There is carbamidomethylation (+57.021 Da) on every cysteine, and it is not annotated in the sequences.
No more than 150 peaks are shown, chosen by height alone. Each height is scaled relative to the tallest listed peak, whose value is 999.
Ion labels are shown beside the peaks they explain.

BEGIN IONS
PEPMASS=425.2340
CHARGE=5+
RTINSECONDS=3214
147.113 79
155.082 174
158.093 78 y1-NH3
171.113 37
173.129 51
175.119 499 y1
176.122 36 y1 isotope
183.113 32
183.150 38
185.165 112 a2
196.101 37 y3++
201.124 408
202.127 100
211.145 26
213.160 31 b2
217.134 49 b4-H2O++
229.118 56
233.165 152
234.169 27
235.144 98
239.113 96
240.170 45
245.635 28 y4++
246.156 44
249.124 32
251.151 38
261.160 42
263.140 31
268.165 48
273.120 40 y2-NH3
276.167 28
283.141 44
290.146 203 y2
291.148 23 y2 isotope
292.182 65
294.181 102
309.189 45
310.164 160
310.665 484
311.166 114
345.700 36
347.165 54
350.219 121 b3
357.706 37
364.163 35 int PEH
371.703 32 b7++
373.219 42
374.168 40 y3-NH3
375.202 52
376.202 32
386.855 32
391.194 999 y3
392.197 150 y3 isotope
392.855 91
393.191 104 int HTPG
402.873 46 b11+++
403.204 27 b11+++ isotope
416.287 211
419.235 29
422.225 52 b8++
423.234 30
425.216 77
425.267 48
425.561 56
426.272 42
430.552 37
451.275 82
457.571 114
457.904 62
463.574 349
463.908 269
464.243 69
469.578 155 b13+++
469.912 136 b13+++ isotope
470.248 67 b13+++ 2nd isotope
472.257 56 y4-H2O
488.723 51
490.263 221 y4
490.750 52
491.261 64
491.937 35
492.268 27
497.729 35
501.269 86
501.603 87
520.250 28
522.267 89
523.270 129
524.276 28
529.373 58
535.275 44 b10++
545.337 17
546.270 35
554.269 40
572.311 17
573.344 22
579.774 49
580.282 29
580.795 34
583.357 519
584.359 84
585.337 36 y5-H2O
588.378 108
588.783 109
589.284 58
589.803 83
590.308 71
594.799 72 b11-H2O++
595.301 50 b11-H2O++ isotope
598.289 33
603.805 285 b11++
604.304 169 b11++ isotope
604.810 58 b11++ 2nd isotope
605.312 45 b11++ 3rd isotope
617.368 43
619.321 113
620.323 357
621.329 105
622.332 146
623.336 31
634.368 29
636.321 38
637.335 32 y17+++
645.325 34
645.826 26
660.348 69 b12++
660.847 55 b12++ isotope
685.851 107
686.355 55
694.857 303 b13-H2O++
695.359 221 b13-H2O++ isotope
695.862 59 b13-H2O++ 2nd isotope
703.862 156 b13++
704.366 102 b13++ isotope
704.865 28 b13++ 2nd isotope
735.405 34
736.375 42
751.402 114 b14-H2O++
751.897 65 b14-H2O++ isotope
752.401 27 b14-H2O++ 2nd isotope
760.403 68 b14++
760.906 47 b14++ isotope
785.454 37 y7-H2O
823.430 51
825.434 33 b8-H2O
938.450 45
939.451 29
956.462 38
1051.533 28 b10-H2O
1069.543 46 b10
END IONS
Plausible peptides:
  VLHTPGHTPEHISLLVTDR - 99%
Modified residues: none
Backbone bonds with an ion: 13 of 18
Observed mass: 2121.134 Da

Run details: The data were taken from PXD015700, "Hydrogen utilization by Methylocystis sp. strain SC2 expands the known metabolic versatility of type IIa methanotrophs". The sample material stems from Methylocystis hydrogenophila. Enzyme used for proteolysis: trypsin. For these measurements the instrument was Q Exactive.